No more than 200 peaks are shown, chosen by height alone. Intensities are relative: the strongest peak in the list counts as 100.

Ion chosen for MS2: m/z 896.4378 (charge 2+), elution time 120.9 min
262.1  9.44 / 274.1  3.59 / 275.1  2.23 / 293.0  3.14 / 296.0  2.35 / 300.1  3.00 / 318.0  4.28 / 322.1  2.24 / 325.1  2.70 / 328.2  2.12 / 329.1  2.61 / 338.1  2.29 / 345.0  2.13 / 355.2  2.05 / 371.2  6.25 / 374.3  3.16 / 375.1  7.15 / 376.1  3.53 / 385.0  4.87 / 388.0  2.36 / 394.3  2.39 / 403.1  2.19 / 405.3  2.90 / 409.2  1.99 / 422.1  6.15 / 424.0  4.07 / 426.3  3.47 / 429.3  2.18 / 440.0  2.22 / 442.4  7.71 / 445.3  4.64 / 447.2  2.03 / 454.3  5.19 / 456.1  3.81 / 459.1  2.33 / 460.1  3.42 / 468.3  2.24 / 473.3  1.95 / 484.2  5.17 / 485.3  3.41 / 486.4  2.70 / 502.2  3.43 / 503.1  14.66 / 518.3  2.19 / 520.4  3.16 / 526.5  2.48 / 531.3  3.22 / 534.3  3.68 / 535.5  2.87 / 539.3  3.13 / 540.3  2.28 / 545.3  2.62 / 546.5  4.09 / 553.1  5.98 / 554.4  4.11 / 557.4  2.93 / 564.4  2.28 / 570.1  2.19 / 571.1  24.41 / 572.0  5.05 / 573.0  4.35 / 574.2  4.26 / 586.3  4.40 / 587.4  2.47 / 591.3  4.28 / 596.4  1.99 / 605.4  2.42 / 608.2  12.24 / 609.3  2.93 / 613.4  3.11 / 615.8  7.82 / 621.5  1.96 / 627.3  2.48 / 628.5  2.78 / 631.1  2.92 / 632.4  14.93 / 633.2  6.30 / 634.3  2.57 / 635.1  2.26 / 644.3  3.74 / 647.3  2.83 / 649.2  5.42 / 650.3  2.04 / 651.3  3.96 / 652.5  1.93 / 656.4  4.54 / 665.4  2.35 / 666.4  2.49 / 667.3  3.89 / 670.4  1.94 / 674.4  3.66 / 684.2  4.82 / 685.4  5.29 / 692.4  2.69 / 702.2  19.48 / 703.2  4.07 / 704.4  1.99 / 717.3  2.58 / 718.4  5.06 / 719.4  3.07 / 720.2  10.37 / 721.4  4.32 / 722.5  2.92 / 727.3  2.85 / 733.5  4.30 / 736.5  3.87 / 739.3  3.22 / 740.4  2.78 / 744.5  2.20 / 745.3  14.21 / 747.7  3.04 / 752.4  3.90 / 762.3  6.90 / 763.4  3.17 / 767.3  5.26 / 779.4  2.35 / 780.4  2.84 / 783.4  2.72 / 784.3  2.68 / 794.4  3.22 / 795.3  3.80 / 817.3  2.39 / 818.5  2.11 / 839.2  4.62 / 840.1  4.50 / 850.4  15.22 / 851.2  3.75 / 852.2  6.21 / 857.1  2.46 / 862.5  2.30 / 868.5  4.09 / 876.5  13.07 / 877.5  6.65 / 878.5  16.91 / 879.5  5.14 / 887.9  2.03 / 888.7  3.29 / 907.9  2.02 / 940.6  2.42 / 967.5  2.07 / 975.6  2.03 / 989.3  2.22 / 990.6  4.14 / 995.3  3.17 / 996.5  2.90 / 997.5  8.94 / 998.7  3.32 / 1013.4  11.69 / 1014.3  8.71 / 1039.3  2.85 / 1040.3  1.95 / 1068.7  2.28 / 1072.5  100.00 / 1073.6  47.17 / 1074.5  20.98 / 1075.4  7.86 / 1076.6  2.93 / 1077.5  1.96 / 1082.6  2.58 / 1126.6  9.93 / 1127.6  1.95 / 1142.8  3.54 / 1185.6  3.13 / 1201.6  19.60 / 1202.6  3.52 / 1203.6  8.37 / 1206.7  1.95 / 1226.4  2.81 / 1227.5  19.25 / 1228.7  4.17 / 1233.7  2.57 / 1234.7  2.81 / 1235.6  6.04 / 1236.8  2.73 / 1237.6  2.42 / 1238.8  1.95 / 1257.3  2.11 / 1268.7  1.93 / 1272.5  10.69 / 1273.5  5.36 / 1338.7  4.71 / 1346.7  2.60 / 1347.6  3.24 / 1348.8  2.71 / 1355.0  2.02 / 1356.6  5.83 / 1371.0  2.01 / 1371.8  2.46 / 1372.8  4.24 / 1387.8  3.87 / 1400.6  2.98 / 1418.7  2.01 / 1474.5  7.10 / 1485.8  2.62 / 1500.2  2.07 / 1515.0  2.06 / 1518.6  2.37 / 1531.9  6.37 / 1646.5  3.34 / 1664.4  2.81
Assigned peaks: 262.1 is y2 +SR, 375.1 is y3 +I, 503.1 is y4 +Q, 632.4 is y5 +E, 745.3 is y6 +L, 876.5 is y7 +M, 1072.5 is y9 +PV, 1201.6 is y10 +E, 1272.5 is y11 +A, 720.2 is b7, 817.3 is b8 +P, 300.1 is b3-H2O, 702.2 is b7-H2O, 633.2 is y5 iso1, 703.2 is b7-H2O iso1, 877.5 is y7 iso1, 1073.6 is y9 iso1, 1202.6 is y10 iso1, 1273.5 is y11 iso1
Suggested sequence: MSVSDAEPVMLEQISR [99%]
PTMs: none
Mass error: +3.8 ppm
Matched intensity: 30%
Bonds covered: 10 of 15
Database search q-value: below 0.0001
Measured neutral mass: 1790.861 Da
Order not fixed by the main ion series: M1-D5, S15-R16

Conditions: Taxonomy: Escherichia coli. Experimental condition: material: cells. Protein digestion was performed with trypsin. MS/MS on LTQ Orbitrap Elite, fragmentation by CID. The fragment scans are low resolution (about ±0.5 m/z).